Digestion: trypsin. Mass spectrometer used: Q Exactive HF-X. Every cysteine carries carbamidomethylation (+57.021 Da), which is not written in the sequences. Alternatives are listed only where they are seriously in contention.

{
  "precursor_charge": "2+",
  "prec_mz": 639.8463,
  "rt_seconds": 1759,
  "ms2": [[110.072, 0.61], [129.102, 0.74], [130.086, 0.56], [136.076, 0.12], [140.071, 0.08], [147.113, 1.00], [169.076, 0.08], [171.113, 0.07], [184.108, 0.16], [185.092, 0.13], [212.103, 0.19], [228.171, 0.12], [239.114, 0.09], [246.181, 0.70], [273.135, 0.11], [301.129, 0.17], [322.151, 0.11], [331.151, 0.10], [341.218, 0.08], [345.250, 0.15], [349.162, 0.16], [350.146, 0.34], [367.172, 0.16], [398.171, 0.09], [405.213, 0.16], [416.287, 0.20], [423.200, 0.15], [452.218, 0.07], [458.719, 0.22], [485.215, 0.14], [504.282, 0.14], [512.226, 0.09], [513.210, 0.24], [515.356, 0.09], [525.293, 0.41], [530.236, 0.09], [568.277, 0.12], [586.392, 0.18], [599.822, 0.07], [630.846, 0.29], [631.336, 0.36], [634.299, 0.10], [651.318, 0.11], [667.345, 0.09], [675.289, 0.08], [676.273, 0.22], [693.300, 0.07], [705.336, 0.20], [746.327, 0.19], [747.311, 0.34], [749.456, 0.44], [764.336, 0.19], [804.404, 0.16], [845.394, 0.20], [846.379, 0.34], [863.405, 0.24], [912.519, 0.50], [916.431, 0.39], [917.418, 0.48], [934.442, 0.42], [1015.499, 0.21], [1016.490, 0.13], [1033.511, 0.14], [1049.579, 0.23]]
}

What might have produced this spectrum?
{"QTHYYAVAVVK": "99%"}

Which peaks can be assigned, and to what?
[(147.11, "y1"), (246.18, "y2"), (345.25, "y3"), (416.29, "y4"), (515.36, "y5"), (586.39, "y6"), (749.46, "y7"), (912.52, "y8"), (1049.58, "y9"), (525.29, "y9^2+"), (367.17, "b3"), (530.24, "b4"), (693.30, "b5"), (764.34, "b6"), (863.41, "b7"), (934.44, "b8"), (1033.51, "b9"), (129.10, "y1-H2O"), (130.09, "y1-NH3"), (228.17, "y2-H2O"), (212.10, "b2-H2O"), (349.16, "b3-H2O"), (350.15, "b3-NH3"), (512.23, "b4-H2O"), (513.21, "b4-NH3"), (675.29, "b5-H2O"), (676.27, "b5-NH3"), (746.33, "b6-H2O"), (747.31, "b6-NH3"), (845.39, "b7-H2O"), (846.38, "b7-NH3"), (423.20, "b7-H2O^2+"), (916.43, "b8-H2O"), (917.42, "b8-NH3"), (458.72, "b8-H2O^2+"), (1015.50, "b9-H2O"), (1016.49, "b9-NH3"), (630.85, "parent-H2O^2+"), (631.34, "parent-NH3^2+"), (171.11, "internal AV"), (239.11, "internal TH"), (273.14, "internal HY-CO"), (301.13, "internal HY"), (341.22, "internal AVAV"), (398.17, "internal YYA"), (405.21, "internal YAVA"), (110.07, "immonium H"), (136.08, "immonium Y")]

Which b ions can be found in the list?
b3, b4, b5, b6, b7, b8 and b9.

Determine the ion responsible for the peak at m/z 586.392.
mz=586.392; ion=y6; description=the last 6 residues (AVAVVK), charge 1+

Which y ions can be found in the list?
y1, y2, y3, y4, y5, y6, y7, y8 and y9.

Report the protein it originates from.
Serotransferrin (TF, Q29443, Bos taurus), residues 110 to 120.